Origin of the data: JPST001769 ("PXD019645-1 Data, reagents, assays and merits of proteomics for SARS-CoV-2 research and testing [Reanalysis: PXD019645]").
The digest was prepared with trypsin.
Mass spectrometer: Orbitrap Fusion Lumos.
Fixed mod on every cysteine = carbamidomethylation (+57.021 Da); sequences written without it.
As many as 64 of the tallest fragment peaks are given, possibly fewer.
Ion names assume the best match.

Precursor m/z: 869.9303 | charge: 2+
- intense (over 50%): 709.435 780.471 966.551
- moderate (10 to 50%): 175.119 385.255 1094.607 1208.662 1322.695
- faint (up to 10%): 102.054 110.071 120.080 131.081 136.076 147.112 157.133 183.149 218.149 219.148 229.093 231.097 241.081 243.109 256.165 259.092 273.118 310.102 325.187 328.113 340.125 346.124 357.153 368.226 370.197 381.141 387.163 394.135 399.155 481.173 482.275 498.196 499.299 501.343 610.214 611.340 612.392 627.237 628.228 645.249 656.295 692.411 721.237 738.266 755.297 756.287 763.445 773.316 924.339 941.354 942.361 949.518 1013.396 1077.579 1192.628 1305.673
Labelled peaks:
102.054: a1
175.119: y1
229.093: int. NN
231.097: a2
241.081: b2-H2O
243.109: int. NQ
259.092: b2
273.118: int. SAN
325.187: int. PLN
328.113: b3-H2O
346.124: b3
357.153: int. NNQ
368.226: y3-NH3
385.255: y3
387.163: int. SANN
399.155: b4-H2O
482.275: y4-NH3
499.299: y4
627.237: b6-H2O
645.249: b6
692.411: y6-NH3
709.435: y6
755.297: b7-H2O
763.445: y7-NH3
780.471: y7
942.361: b8-NH3
949.518: y8-NH3
966.551: y8
1013.396: b9-NH3
1077.579: y9-NH3
1094.607: y9
1208.662: y10
1305.673: y11-NH3
1322.695: y11
ID: EESANNQWAPLNPIR
Reliability: 99%
PTMs: none
Monoisotopic mass: 1737.8434 Da
Intensity explained: 82%
Cleavages seen: 11 of 14
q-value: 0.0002